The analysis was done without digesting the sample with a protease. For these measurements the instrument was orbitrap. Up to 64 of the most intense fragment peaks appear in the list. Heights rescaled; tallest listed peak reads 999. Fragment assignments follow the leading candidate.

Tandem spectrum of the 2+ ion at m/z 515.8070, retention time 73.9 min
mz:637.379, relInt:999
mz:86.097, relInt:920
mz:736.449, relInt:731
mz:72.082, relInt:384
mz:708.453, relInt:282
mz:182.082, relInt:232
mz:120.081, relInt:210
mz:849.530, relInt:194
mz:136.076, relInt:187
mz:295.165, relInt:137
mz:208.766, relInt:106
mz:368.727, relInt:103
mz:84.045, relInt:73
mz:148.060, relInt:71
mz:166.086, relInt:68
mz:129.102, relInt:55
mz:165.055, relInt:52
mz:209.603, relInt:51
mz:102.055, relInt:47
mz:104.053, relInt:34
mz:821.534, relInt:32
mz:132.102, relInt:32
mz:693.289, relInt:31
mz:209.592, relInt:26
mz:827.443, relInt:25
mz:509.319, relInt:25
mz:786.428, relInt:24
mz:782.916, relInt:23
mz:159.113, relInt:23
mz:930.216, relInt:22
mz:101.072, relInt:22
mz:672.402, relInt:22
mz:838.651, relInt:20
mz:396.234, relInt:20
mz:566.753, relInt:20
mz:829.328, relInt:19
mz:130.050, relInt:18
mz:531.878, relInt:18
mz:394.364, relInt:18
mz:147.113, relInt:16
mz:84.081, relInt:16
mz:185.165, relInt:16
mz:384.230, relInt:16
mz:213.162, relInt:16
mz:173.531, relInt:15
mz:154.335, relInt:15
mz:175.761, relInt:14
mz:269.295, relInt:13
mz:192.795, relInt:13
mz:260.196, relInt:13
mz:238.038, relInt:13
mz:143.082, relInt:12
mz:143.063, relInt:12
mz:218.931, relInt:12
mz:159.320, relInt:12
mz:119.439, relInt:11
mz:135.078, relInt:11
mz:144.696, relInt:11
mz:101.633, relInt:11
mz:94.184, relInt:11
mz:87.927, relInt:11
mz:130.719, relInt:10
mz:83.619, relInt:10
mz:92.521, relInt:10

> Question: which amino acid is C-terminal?
Tyrosine, Y.

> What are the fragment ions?
y1 +Y (182.08); y2 +L (295.17); b4 (396.23); b5 +L (509.32); b6 +Q (637.38); b7 +V (736.45); b7^2+ (368.73); b8 +L (849.53); a7 (708.45); a8 (821.53); int(AA) (143.08); int(VL-CO) (185.17); int(VL) (213.16); immonium V (72.08); immonium Q-NH3 (84.05); immonium L/I (86.10); immonium Q (101.07); immonium Y (136.08)

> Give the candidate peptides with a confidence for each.
RPAALQVLY
Chance of being right: 98%
Other possibilities: none